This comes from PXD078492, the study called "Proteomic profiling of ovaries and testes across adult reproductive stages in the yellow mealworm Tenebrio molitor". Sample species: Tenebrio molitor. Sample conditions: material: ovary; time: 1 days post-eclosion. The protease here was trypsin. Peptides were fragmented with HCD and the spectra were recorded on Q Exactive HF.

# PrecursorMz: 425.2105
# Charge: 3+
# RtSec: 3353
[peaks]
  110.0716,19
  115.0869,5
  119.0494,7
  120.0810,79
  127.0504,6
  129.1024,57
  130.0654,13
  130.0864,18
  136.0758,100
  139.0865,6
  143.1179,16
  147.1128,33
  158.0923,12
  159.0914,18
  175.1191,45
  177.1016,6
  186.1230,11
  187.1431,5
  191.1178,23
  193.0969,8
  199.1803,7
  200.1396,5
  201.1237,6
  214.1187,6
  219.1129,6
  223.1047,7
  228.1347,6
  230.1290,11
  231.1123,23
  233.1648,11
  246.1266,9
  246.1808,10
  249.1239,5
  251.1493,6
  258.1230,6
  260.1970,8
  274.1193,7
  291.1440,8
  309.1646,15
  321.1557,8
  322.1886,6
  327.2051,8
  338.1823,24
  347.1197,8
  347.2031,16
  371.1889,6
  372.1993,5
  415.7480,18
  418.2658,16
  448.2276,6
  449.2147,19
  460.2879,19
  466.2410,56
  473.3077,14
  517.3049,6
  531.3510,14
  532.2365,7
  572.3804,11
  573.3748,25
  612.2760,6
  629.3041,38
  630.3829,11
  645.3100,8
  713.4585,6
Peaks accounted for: 175.1191 [y1 +R] | 338.1823 [y2 +Y] | 466.2410 [y3 +Q] | 629.3041 [y4 +Y] | 186.1230 [b2 +GK] | 372.1993 [b3 +W] | 532.2365 [b4 +C[+57.0215]] | 645.3100 [b5 +L] | 158.0923 [y1-NH3] | 321.1557 [y2-NH3] | 448.2276 [y3-H2O] | 449.2147 [y3-NH3] | 612.2760 [y4-NH3] | 136.0758 [Y immonium] | 159.0914 [W immonium]
Candidate sequences:
1. GKWC[+57.0215]LYQYR [firm, 98%]
Formula: C59H84N16O14S; Monoisotopic mass: 1272.6074 Da; Share of listed intensity explained: 36%; Taxon: Tenebrio molitor; Measured neutral mass: 1272.610 Da; Order taken from the database: G1-K2